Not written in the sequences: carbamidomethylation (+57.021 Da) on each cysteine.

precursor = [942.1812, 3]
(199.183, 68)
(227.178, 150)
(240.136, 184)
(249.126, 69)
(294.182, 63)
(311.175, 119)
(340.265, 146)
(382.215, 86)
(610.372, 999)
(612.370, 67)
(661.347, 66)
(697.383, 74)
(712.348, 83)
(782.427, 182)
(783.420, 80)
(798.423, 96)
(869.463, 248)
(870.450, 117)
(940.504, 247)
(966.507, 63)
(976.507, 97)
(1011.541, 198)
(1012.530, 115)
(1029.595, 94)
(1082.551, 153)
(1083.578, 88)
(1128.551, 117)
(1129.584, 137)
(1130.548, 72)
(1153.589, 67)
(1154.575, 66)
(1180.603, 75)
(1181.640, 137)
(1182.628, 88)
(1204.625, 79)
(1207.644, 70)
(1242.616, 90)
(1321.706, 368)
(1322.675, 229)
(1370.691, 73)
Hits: {"LLLLFADTAASASASAPAAAAASGDPGPALR": "90%"}
Formula: C124H202N34O41
Mass error: +16.0 ppm
Intensity explained: 60%
Bonds covered: 11 of 30
Source protein: Lysine-specific demethylase 3B (KDM3B, Q7LBC6)
Fragment assignments:
610.37: y6
782.43: y8
869.46: y9
940.50: y10
1011.54: y11
1082.55: y12
1153.59: y13
1321.71: y15
661.35: y15^2
227.18: b2
340.27: b3
1029.60: b10
199.18: a2
240.14: int(APA)
311.18: int(APAA)
382.22: int(PAAAA)

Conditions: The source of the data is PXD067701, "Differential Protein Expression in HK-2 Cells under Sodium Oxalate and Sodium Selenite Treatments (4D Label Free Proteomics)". The origin of the sample is Homo sapiens. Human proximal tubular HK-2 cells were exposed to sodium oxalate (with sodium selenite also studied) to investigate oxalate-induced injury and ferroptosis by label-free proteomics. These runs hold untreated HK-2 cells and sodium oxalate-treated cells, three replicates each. Experimental condition: strain: HK-2; material: cells. Peptides were generated by digestion with trypsin. Precursors were fragmented using HCD; instrument: Q Exactive.